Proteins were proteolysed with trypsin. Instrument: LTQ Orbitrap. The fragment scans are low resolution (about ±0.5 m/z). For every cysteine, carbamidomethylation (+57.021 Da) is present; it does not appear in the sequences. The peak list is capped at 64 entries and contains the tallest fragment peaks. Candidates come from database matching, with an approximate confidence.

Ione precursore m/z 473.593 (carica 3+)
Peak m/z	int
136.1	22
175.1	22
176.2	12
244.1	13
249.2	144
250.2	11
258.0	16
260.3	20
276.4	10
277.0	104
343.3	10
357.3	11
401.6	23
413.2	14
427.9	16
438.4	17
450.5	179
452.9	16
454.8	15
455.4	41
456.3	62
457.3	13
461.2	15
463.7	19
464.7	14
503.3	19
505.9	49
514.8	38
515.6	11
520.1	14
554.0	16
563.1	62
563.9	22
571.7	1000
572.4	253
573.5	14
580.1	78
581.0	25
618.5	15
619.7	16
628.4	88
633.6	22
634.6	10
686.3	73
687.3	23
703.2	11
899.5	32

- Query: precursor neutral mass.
  In daltons, 1417.757, from (m/z − 1.00728) × 3.

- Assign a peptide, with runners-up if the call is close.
  YLNEPAIDTVKR (confidence 99%)

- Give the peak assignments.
  175.1 [y1], 899.5 [y8], 450.5 [y8++], 514.8 [y9++], 571.7 [y10++], 628.4 [y11++], 277.0 [b2], 505.9 [y9-H2O++], 249.2 [a2]

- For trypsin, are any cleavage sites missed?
  1: after K11.